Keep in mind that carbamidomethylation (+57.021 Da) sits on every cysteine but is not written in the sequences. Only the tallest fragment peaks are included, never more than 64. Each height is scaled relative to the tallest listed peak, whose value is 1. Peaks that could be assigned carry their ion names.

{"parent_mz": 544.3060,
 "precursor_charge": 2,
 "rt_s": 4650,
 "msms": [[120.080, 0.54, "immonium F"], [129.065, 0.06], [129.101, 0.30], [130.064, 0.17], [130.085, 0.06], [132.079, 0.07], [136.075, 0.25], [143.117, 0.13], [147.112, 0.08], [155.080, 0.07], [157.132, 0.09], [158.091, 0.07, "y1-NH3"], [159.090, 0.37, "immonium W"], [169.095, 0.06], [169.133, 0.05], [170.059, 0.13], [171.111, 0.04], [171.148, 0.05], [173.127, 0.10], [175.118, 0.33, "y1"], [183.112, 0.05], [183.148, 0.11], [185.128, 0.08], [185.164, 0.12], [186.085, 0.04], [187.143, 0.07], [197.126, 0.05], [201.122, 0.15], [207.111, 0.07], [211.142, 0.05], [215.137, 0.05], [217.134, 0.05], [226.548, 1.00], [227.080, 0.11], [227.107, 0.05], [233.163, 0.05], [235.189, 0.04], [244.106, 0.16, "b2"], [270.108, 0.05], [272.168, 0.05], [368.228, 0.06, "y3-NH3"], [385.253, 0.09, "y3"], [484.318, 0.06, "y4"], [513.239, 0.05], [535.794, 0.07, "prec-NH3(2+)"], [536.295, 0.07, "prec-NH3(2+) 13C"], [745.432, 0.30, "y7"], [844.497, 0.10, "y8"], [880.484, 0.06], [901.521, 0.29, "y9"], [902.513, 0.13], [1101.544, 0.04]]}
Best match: WGVGGFVPLR
Estimated confidence: almost certain
PTMs: none; Monoisotopic mass: 1086.5974 Da; Error: -0.0 ppm; Share of listed intensity explained: 37%; Cleavages seen: 6 of 9; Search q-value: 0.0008; Order taken from the database: G4-F6, P8-L9

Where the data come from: Sample details: material: tomb wall material. The enzyme used for digestion was trypsin. Tandem mass spectra were obtained on Orbitrap Exploris 480.